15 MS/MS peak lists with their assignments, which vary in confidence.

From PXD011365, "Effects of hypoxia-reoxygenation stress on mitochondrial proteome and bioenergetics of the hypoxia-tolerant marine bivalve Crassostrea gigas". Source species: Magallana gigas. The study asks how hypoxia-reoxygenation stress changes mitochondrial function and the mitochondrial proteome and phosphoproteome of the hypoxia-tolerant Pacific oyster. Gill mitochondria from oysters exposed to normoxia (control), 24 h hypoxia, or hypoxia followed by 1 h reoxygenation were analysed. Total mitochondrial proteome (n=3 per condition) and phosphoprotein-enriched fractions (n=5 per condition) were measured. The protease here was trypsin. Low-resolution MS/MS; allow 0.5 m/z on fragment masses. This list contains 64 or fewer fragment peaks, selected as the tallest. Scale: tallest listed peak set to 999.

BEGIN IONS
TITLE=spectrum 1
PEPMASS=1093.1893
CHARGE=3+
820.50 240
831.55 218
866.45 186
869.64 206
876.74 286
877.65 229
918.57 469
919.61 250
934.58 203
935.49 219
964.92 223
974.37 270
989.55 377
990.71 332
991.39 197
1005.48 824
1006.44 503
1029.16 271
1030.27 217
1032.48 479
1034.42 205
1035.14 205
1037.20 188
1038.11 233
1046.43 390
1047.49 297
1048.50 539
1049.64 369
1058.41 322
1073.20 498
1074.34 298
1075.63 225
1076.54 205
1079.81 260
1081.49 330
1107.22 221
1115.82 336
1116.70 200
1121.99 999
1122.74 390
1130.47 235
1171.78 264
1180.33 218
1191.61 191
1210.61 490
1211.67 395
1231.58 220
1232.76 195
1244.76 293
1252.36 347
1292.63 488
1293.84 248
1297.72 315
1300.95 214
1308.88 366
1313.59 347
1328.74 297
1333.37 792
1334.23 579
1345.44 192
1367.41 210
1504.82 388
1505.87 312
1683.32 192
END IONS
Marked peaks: no assignments
Suggested sequence: no reliable match

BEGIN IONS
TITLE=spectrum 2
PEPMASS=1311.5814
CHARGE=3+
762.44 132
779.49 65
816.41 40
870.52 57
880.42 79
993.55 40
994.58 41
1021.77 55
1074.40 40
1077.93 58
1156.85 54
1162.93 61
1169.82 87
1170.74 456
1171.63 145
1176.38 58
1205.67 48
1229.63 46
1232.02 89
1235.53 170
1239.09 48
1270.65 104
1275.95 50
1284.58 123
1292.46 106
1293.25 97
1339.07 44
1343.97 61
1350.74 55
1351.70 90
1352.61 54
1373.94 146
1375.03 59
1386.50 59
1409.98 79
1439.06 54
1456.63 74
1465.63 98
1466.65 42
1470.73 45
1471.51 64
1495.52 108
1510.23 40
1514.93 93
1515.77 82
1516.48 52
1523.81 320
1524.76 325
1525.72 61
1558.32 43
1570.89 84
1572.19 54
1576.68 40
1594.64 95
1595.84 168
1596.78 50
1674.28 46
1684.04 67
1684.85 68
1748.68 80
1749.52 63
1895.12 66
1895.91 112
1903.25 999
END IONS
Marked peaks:
ion	m/z
y7+	779.49
y8+	880.42
y9+	993.55
y11+	1270.65
y19++	1077.93
y21++	1169.82
y23++	1292.46
y24++	1373.94
y27++	1495.52
y35++	1903.25
b13+	1350.74
b14+	1465.63
b15+	1594.64
b22++	1205.67
b27++	1470.73
y12-H2O+	1351.70
b8-NH3+	870.52
b15-H2O+	1576.68
y14++ or y7-NH3+	762.44
y14+ or y28++	1523.81
b14+ M+1	1466.65
Suggested sequence: QQLAEGFLGN[+0.9840]GAYDEPSNENNC[+57.0215]PGVNYLTSQC[+57.0215]SVAK, tentative, 45% / QQLAEGFLGNGAYDEPSNEN[+0.9840]NC[+57.0215]PGVNYLTSQC[+57.0215]SVAK, speculative, 10% / QQLAEGFLGNGAYDEPSNENN[+0.9840]C[+57.0215]PGVNYLTSQC[+57.0215]SVAK, speculative, 10% / QQLAEGFLGNGAYDEPSN[+0.9840]ENNC[+57.0215]PGVNYLTSQC[+57.0215]SVAK, speculative, 10%
Too few site-determining ions to place the modification firmly.

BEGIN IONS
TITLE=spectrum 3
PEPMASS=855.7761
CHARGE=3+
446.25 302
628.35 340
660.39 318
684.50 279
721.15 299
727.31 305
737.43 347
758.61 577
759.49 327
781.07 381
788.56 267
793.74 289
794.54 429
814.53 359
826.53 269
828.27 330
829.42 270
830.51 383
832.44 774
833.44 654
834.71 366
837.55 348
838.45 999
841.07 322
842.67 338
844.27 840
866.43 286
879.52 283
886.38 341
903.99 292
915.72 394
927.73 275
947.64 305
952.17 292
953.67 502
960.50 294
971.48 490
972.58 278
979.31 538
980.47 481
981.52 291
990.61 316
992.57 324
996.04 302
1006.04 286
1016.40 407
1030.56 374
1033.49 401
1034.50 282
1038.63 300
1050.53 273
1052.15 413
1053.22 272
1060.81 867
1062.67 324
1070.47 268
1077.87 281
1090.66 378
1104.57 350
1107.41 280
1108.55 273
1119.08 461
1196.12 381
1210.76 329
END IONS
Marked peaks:
ion	m/z
y4+	446.25
y6+	660.39
y8+	832.44
y9+	979.31
y10+	1050.53
y11+	1107.41
y13++	684.50
y21++	1119.08
b9+	971.48
b14++	758.61
b15++	793.74
b18++	953.67
b20++	1060.81
b23++	1196.12
b13-H2O++	721.15
b9+ M+1	972.58
Suggested sequence: IDTLSQDVVNILFGAFN[+0.9840]GDVSALR, good, 90%
Precursor mass error: -2.2 ppm

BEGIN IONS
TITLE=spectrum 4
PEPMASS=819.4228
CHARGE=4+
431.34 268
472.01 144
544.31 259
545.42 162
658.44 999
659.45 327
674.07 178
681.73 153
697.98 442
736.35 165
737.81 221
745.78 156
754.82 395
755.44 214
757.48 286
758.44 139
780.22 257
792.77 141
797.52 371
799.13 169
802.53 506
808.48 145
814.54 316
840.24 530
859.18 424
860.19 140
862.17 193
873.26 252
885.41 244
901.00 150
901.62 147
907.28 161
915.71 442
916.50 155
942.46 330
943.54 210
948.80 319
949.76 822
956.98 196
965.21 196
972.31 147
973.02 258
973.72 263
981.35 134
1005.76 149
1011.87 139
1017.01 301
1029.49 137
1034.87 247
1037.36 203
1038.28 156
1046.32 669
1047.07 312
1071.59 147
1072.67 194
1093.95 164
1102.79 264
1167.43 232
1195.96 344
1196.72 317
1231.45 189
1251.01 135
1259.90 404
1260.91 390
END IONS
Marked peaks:
ion	m/z
y3+	431.34
y4+	544.31
y5+	658.44
y6+	757.48
y7+	814.54
y8+	885.41
y9+	942.46
y9++	472.01
y10+	1071.59
y14++	780.22
y16++	901.00
y17++	965.21
y25+++	949.76
y27+++	1017.01
b12++	674.07
b14++	802.53
b15++	859.18
b16++	915.71
b18++	1046.32
b19++	1102.79
b20++	1167.43
b21++	1195.96
b22++	1231.45
b23++	1259.90
y5+ M+1	659.45
y6+ M+1	758.44
y9+ M+1	943.54
Suggested sequence: ILDSNKN[+0.9840]GEINFQELINFIEGAGVNLQQR, tentative, 60% / ILDSNKNGEIN[+0.9840]FQELINFIEGAGVNLQQR, speculative, 10% / ILDSN[+0.9840]KNGEINFQELINFIEGAGVNLQQR, speculative, 10%
Too few site-determining ions to place the modification firmly.

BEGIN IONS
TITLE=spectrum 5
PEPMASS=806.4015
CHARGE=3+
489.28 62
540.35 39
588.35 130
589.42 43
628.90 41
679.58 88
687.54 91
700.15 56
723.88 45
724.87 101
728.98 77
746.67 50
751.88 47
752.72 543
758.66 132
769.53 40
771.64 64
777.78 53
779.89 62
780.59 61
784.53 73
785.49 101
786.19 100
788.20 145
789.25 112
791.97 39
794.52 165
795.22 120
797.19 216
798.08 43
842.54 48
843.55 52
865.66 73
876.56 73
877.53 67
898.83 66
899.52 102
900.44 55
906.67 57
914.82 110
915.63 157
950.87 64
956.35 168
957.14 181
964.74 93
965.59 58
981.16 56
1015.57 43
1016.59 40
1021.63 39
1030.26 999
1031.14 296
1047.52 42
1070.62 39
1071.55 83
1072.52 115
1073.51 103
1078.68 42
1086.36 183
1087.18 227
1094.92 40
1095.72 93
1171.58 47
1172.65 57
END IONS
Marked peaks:
ion	m/z
y4+	489.28
y5+	588.35
y17++	981.16
y19++	1095.72
y7-H2O+	784.53
y7-NH3+	785.49
b8-H2O+	899.52
y6+ or b12++	687.54
y8+ or b16++	915.63
y5+ M+1	589.42
Suggested sequence: NINDPEHPLTLEELN[+0.9840]VVENAR, speculative, 10% / N[+0.9840]INDPEHPLTLEELNVVENAR, speculative, 10% / NIN[+0.9840]DPEHPLTLEELNVVENAR, speculative, 5%
Too few site-determining ions to place the modification firmly.

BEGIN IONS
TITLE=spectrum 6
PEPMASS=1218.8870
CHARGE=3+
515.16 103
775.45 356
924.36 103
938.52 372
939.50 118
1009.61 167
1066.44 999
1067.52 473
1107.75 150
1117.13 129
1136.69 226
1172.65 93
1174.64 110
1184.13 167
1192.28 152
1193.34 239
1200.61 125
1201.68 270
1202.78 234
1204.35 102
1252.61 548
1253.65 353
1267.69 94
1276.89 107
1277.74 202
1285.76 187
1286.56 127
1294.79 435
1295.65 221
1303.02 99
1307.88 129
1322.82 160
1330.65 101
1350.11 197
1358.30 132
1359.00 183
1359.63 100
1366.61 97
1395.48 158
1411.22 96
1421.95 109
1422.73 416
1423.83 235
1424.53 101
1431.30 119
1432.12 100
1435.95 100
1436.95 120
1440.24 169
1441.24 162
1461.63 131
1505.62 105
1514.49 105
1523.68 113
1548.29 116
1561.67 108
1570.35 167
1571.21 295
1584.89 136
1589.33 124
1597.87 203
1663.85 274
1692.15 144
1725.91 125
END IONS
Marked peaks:
ion	m/z
y5+	515.16
y7+	775.45
y8+	938.52
y11+	1252.61
y13+	1422.73
y16+	1725.91
y24++	1366.61
y29++	1597.87
b9+	924.36
b20++	1117.13
b23++	1294.79
b25++	1359.00
b27++	1514.49
b30++	1663.85
b31++	1692.15
b21-H2O++	1136.69
b25-H2O++	1350.11
b19++ or y10+	1066.44
y21-H2O++ or a11+	1174.64
a14+ or y14+	1523.68
y8+ M+1	939.50
y11+ M+1	1253.65
y13+ M+1	1423.83
Suggested sequence: FANQPAAHSFMSFN[+0.9840]TNYSDTGLWGAYFIGEGPR, tentative, 45% / FANQPAAHSFMSFNTN[+0.9840]YSDTGLWGAYFIGEGPR, tentative, 40% / FANQPAAHSFMSFNTNYSDTGLWGAYFIGEGPR via the M+1 peak, speculative, 10%

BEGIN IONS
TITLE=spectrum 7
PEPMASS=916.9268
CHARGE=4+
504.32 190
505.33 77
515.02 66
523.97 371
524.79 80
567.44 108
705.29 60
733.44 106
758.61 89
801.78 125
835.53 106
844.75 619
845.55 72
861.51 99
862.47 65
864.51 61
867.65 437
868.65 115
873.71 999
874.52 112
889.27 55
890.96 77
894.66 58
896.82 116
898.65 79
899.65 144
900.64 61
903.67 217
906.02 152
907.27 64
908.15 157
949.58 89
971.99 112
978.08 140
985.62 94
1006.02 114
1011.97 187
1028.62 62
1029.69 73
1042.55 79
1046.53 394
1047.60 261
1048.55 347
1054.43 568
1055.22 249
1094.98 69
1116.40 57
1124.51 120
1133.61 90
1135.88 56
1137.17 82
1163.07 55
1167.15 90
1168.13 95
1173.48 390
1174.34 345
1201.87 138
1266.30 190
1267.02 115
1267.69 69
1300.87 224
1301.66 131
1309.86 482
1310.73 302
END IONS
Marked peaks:
ion	m/z
y4+	504.32
y6+	733.44
y8+	949.58
y9+	1046.53
y9++	523.97
y10+	1133.61
y10++	567.44
y19++	1094.98
b22++	1267.02
b22+++	844.75
b23++	1309.86
b23+++	873.71
b27+++	1011.97
b28+++	1054.43
y9-H2O+	1028.62
y4+ M+1	505.33
y9+ M+1	1047.60
Suggested sequence: TPELEGPPRQENQHQ[+0.9840]EVSSEEESPSETQPLFK, speculative, 25% / TPELEGPPRQEN[+0.9840]QHQEVSSEEESPSETQPLFK, speculative, 15% / TPELEGPPR[+0.9840]QENQHQEVSSEEESPSETQPLFK, speculative, 10% / TPELEGPPRQENQ[+0.9840]HQEVSSEEESPSETQPLFK, speculative, 10%
Too few site-determining ions to place the modification firmly.

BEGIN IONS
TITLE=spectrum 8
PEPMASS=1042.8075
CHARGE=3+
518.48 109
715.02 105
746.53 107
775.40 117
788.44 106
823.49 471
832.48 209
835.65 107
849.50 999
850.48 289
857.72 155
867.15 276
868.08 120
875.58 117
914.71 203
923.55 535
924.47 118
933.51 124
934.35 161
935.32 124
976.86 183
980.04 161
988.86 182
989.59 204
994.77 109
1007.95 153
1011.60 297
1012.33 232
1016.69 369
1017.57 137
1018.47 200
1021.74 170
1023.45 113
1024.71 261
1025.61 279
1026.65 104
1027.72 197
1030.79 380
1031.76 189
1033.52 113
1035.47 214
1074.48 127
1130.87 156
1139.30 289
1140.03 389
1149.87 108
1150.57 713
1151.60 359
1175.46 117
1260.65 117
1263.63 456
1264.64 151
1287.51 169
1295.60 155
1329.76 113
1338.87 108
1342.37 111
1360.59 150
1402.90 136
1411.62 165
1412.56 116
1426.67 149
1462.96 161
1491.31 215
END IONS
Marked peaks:
ion	m/z
y8+	849.50
y9+	1035.47
y9++	518.48
y10+	1150.57
y11+	1263.63
y18++	976.86
b9+	1074.48
b10+	1175.46
b12+	1360.59
b18++	988.86
b23++	1287.51
b25++	1411.62
b15-H2O++	823.49
b17-H2O++	923.55
b18-H2O++	980.04
y8+ M+1	850.48
y10+ M+1	1151.60
y11+ M+1	1264.64
Suggested sequence: QAIDDDC[+71.0371]NQTGQMTASLLDWPQATFASK, speculative, 30%

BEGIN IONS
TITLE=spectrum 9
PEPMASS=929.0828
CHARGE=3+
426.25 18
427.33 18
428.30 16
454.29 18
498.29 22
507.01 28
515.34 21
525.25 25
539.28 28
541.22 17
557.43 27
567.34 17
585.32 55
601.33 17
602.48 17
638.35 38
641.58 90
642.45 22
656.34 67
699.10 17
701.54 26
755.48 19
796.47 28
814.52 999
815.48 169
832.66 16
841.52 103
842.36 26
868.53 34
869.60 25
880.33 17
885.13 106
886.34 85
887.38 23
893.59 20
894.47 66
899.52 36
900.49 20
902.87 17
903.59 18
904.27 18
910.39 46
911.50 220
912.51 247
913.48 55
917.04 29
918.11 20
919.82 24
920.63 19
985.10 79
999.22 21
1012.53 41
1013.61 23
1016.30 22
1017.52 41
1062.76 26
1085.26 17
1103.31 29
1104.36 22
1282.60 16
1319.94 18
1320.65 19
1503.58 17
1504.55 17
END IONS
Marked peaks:
ion	m/z
y9+	1012.53
y9++	507.01
y12++	641.58
y16++	841.52
y17++	885.13
b8+	1017.52
b13+	1504.55
b5-NH3+	638.35
y9+ M+1	1013.61
Suggested sequence: FYN[+0.9840]NDSFQSPSTDPGDPQQQEAALK, speculative, 25% / FYNNDSFQSPSTDPGDPQQQEAALK via the M+1 peak, speculative, 25% / FYNNDSFQ[+0.9840]SPSTDPGDPQQQEAALK, speculative, 15% / FYNN[+0.9840]DSFQSPSTDPGDPQQQEAALK, speculative, 10%

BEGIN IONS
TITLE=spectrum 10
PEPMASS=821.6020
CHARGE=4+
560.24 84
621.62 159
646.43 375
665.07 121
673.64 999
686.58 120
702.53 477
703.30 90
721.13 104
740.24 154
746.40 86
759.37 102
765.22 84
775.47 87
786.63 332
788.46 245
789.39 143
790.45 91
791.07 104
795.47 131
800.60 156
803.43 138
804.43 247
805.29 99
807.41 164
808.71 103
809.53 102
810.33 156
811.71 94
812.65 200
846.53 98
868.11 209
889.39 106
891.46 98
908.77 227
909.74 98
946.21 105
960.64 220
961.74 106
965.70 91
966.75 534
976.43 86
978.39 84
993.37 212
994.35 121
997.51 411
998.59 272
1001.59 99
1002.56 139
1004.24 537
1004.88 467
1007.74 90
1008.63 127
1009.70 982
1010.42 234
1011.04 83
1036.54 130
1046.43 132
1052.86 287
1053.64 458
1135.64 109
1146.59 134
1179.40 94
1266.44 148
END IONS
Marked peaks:
ion	m/z
y14++	786.63
y15++	868.11
y17++	1009.70
y17+++	673.64
y18+++	702.53
y25+++	1004.24
b8+	993.37
b9+	1179.40
b10+	1266.44
b15++	978.39
b8+ M+1	994.35
Suggested sequence: C[+57.0215]INPDDDYWSPWYDQSPPN[+0.9840]GGKEEEKR, fair, 70%

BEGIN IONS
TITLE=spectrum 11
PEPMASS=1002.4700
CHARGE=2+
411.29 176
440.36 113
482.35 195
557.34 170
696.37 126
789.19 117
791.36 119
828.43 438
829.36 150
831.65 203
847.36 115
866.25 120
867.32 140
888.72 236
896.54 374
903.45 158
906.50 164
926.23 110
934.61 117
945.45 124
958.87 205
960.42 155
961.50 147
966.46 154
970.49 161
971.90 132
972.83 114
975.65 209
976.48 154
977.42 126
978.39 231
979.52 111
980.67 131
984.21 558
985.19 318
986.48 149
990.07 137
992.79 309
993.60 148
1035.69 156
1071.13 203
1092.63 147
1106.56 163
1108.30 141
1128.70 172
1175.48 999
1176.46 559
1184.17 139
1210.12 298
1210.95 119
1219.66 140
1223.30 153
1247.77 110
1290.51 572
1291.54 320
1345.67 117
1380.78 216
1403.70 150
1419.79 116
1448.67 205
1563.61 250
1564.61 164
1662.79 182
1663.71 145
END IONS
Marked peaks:
ion	m/z
y6+	791.36
y10+	1175.48
y11+	1290.51
y12+	1403.70
y13+	1563.61
y14+	1662.79
b4+	440.36
b7+	828.43
b6-NH3+	696.37
b9-H2O+	978.39
parent-H2O++	992.79
b7+ M+1	829.36
b9-H2O+ M+1	979.52
y10+ M+1	1176.46
y11+ M+1	1291.54
y13+ M+1	1564.61
y14+ M+1	1663.71
Suggested sequence: NLIVC[+57.0215]LDPATDNNSDWR via the M+1 peak, firm, 99%

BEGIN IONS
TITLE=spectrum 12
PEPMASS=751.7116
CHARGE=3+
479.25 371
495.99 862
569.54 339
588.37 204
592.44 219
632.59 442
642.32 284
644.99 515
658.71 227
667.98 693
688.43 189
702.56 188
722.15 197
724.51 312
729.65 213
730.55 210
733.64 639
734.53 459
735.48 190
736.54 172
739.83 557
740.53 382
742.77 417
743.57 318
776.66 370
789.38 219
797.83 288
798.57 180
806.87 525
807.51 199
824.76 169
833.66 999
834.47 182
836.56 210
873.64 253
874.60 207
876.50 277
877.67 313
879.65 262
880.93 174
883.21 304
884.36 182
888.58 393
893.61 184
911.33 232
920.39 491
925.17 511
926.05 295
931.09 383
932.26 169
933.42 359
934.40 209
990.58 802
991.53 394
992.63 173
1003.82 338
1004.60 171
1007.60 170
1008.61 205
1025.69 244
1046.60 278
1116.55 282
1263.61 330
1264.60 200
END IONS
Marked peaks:
ion	m/z
y8+	836.56
y9+	893.61
y10+	990.58
y10++	495.99
y11++	569.54
y16++	776.66
y17++	833.66
y18++	883.21
b5+	588.37
b6+	702.56
b11+	1116.55
b12+	1263.61
b12++	632.59
y9-NH3+	876.50
a7+	789.38
y10+ M+1	991.53
b12+ M+1	1264.60
Suggested sequence: IDFLVNN[+0.9840]GGGQFPGPASSFSLK, fair, 75% / IDFLVNNGGGQ[+0.9840]FPGPASSFSLK, speculative, 10% / IDFLVN[+0.9840]NGGGQFPGPASSFSLK, speculative, 5%
Too few site-determining ions to place the modification firmly.

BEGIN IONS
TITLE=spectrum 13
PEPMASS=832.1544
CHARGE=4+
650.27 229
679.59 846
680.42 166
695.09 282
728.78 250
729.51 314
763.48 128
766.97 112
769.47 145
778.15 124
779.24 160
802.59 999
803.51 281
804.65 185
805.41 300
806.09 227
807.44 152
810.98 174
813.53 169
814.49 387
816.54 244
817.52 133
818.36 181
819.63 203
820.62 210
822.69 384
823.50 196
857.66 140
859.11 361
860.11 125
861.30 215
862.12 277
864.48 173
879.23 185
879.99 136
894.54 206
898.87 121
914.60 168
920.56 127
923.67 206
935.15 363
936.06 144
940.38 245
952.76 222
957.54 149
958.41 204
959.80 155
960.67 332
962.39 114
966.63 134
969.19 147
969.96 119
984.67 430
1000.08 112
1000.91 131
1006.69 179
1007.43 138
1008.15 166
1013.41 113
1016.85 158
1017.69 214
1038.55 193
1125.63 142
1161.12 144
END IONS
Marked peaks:
ion	m/z
y11++	679.59
y13++	802.59
y14++	859.11
b14++	769.47
b17++	935.15
b18++	984.67
Suggested sequence: LDSELSGDFLETVMALFVPPAHYDAWC[+57.0215]IK via the M+1 peak, good, 90%

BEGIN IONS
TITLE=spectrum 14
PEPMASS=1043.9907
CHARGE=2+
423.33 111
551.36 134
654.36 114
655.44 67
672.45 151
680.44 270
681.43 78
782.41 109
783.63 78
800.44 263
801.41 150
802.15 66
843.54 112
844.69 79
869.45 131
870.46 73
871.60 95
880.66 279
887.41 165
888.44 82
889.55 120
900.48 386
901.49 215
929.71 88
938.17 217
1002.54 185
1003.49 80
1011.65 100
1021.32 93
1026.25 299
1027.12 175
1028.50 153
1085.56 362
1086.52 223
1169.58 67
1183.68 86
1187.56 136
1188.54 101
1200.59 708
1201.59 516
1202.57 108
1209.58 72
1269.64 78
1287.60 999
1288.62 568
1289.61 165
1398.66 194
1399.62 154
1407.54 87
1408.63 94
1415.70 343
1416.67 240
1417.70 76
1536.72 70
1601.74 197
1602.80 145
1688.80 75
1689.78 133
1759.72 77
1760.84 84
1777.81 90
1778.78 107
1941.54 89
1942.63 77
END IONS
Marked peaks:
ion	m/z
y3+	423.33
y4+	551.36
y5+	680.44
y6+	843.54
y7+	900.48
y8+	1028.50
y9+	1085.56
y10+	1200.59
y11+	1287.60
y12+	1415.70
y13+	1601.74
y14+	1688.80
y15++	880.66
y16++	938.17
b6+	672.45
b7+	800.44
b8+	887.41
b9+	1002.54
b11+	1187.56
b13+	1407.54
b14+	1536.72
b16+	1777.81
y11-H2O+	1269.64
y12-NH3+	1398.66
y15-H2O++	871.60
b6-H2O+	654.36
b7-H2O+	782.41
b8-H2O+	869.45
b11-H2O+	1169.58
y5+ M+1	681.43
y6+ M+1	844.69
b8+ M+1	888.44
y7+ M+1	901.49
b9+ M+1	1003.49
y9+ M+1	1086.52
b11+ M+1	1188.54
y10+ M+1	1201.59
y11+ M+1	1288.62
y12-NH3+ M+1	1399.62
b13+ M+1	1408.63
y12+ M+1	1416.67
y13+ M+1	1602.80
b16+ M+1	1778.78
Suggested sequence: VLDASWQSN[+0.9840]GQGYEQLYK, firm, 99%
Precursor mass error: +1.2 ppm

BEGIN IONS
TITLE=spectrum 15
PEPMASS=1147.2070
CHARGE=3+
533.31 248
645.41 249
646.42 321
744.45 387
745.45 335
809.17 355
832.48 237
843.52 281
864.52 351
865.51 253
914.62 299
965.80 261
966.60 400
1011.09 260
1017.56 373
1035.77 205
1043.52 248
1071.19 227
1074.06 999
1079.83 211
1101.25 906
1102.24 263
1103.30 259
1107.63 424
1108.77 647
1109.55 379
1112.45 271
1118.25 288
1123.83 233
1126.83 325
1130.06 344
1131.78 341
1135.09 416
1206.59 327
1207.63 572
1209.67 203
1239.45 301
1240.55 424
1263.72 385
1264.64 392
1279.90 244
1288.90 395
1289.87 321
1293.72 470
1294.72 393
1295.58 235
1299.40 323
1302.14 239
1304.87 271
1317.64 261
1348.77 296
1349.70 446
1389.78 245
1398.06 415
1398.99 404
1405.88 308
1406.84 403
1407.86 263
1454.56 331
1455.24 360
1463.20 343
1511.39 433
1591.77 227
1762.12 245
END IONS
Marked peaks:
ion	m/z
y6+	645.41
y26++	1240.55
y27++	1288.90
b8+	864.52
b17+	1591.77
b22++	1011.09
b24++	1118.25
b28++	1304.87
b29++	1398.06
b30++	1454.56
b31++	1511.39
b21-H2O++	966.60
Suggested sequence: VGC[+57.0215]FALSEPGN[+0.9840]GSDAGAASTVATLDGDSWILNGTK, speculative, 35% / VGC[+57.0215]FALSEPGNGSDAGAASTVATLDGDSWILN[+0.9840]GTK, speculative, 10%
Too few site-determining ions to place the modification firmly.